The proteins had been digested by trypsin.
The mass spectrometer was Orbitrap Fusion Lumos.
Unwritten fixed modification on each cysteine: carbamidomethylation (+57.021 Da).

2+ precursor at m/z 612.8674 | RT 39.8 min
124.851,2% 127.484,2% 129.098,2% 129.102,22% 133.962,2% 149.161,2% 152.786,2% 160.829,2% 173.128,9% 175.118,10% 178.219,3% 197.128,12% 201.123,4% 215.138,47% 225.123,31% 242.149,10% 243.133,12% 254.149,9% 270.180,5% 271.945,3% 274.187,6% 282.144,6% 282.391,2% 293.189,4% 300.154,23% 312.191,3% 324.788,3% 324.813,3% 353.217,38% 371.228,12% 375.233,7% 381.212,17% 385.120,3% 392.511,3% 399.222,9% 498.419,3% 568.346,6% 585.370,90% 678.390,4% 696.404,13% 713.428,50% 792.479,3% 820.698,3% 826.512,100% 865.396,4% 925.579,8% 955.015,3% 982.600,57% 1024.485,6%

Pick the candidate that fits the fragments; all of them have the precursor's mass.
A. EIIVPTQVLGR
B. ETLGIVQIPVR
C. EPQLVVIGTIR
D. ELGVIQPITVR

Candidate D: ELGVIQPITVR. Matched b and y ions stand at 3 for A, 2 for B, 1 for C and 12 for D.

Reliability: very strong
Peak identities:
- 173.128: internal TV-28
- 175.118: y1
- 201.123: internal TV
- 215.138: a2
- 225.123: b2-18
- 242.149: internal IQ
- 243.133: b2
- 270.180: internal LGV
- 274.187: y2
- 282.144: b3-18
- 293.189: y5^2
- 300.154: b3
- 312.191: internal PIT
- 371.228: a4
- 375.233: y3
- 381.212: b4-18
- 399.222: b4
- 568.346: y5-17
- 585.370: y5
- 696.404: y6-17
- 713.428: y6
- 826.512: y7
- 925.579: y8
- 982.600: y9